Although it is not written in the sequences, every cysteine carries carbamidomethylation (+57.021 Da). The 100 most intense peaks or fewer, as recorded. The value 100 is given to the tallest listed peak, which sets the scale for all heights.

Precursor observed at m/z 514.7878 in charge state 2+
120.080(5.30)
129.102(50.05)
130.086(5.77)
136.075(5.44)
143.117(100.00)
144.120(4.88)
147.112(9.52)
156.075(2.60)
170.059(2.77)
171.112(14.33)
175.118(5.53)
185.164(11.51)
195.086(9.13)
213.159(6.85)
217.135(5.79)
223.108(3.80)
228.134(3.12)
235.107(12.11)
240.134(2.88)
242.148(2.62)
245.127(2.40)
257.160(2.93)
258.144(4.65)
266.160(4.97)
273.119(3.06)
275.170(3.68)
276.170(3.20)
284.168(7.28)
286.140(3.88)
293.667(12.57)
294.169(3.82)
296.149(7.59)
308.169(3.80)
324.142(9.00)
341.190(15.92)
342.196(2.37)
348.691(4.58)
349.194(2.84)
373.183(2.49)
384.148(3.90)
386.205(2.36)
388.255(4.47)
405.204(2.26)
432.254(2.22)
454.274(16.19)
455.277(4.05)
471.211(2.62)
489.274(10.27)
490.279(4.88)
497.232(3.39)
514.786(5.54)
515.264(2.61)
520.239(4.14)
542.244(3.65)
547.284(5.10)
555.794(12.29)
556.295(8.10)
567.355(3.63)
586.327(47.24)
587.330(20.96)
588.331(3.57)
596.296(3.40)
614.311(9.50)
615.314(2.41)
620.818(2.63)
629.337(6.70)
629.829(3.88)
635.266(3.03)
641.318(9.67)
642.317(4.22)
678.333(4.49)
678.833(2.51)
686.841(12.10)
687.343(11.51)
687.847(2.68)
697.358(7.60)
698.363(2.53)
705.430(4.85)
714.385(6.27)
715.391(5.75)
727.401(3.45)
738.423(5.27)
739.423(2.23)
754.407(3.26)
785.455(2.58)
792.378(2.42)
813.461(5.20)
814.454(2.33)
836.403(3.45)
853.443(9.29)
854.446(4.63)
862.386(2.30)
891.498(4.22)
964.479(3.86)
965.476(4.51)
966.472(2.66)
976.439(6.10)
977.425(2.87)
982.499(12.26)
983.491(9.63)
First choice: HWFAVIQK
Match probability: 90%
Alternative assignments: none
Error: +0.7 ppm
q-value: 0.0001
Organism: Caenorhabditis elegans
Measured neutral mass: 1027.561 Da
Stretches of unproven order: none
Matched peaks:
147.112: y1
275.170: y2
388.255: y3
705.430: y6
891.498: y7
324.142: b2
471.211: b3
542.244: b4
641.318: b5
754.407: b6
129.102: y1-H2O
130.086: y1-NH3
257.160: y2-H2O
258.144: y2-NH3
296.149: a2
514.786: prec 2+
120.080: imm. F
642.317: b5 isotope

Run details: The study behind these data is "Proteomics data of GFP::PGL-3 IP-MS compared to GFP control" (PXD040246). Sample: Caenorhabditis elegans. Conditions of this sample: material: embryos; treatment: heat stress (26 °C); extract: GFP-Trap immunoprecipitation. Digestion was done with trypsin. Mass spectrometer Orbitrap Exploris 480, fragmentation HCD.